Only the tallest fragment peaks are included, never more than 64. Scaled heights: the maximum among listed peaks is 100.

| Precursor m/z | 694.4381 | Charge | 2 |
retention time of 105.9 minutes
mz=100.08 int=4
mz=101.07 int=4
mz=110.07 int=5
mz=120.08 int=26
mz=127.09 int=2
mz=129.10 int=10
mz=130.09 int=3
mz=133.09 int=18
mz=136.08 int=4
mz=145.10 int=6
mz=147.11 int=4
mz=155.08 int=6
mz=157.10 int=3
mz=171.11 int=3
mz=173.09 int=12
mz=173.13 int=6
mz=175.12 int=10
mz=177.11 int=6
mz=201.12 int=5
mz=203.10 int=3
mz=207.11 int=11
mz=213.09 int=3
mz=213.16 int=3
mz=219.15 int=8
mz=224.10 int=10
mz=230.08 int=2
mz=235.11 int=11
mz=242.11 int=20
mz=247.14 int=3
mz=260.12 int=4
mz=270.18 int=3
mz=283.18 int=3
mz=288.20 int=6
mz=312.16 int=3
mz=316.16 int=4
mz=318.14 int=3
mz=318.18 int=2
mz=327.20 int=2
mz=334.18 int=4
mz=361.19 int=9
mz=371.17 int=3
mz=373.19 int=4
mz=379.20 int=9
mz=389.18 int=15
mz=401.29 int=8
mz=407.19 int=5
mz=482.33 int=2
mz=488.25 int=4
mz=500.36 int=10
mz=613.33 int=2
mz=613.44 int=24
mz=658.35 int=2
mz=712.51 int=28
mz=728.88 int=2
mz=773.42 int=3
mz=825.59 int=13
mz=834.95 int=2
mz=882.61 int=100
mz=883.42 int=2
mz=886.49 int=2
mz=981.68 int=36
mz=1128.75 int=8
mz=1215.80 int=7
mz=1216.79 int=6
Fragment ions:
y1 +R	175.12
y2 +L	288.20
y3 +L	401.29
y4 +V	500.36
y5 +L	613.44
y6 +V	712.51
y7 +L	825.59
y8 +G	882.61
y9 +V	981.68
y10 +F	1128.75
b2 +AT	173.09
b3 +S	260.12
b4 +F	407.19
b2-H2O	155.08
b3-H2O	242.11
b4-H2O	389.18
b5-H2O	488.25
b7-H2O	658.35
a2	145.10
a4	379.20
internal VG-CO	129.10
internal VG	157.10
internal GL	171.11
internal SF-CO	207.11
internal LV	213.16
internal FV-CO	219.15
internal SF	235.11
internal FV	247.14
internal VGL	270.18
internal SFV-H2O	316.16
internal SFV	334.18
immonium F	120.08
Sequence: ATSFVGLVLVLLR, 99%
Formula: C66H114N16O16 | Explained intensity: 75% | Backbone bonds with an ion: 11 of 12 | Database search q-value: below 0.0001 | Source protein: NEDD4-binding protein 2-like 2 (N4bp2, F8VQG7) | Organism: Mus musculus | Order not fixed by the main ion series: A1-T2

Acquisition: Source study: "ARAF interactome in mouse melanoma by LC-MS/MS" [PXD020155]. The sample comes from Mus musculus. The sample: strain: NRAS-mutated mouse melanoma cells; material: cultured melanoma cells; medium: HAM F-12 with 10% fetal bovine serum; extract: anti-ARAF immunoprecipitation, on-bead tryptic digest. Proteolysis: trypsin. Fragmentation: HCD; instrument: Q Exactive HF-X.